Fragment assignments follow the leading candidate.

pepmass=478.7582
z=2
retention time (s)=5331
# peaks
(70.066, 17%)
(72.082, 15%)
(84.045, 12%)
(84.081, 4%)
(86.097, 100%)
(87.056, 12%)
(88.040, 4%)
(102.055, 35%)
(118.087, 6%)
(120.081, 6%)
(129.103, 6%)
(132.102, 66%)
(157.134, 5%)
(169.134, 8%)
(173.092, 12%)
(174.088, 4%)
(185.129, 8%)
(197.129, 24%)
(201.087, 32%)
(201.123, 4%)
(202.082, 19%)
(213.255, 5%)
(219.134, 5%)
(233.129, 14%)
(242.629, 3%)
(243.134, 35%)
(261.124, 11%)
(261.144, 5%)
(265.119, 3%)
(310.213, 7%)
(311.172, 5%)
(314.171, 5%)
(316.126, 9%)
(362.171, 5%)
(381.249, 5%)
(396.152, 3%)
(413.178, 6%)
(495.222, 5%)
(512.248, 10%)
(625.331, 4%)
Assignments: 70.066 immonium P, 72.082 immonium V, 84.045 immonium E-H2O, 86.097 immonium L/I, 87.056 a1, 102.055 immonium E, 132.102 y1, 157.134 int. IA-CO, 169.134 int. PV-CO, 173.092 int. AE-CO, 174.088 a2, 185.129 int. IA, 197.129 int. PV, 201.087 int. AE, 202.082 b2, 243.134 y2-H2O, 261.144 y2, 310.213 int. PVI, 311.172 int. NPV, 314.171 y3-H2O, 316.126 b3, 381.249 int. PVIA, 396.152 b4-NH3, 413.178 b4, 495.222 b5-NH3, 512.248 b5, 625.331 b6
Likeliest peptide: NSNPVIAEL
How sure: very high
Modifications: none; Formula: C41H69N11O15; Theoretical neutral mass: 955.4975 Da; Precursor mass error: +4.6 ppm; Cleavages seen: 7 of 8; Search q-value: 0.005; Species: Homo sapiens; Residues whose order the peaks leave open: N1-S2

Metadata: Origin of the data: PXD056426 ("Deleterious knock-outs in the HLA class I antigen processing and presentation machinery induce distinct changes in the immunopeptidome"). The sample under study is from Homo sapiens. Recorded for this sample: strain: HAP1; material: cultured cells; extract: HLA class I immunopeptides (W6/32 immunoprecipitation). The spectra come from peptides that were not subjected to protease digestion. Spectra were recorded on Q Exactive HF using HCD fragmentation.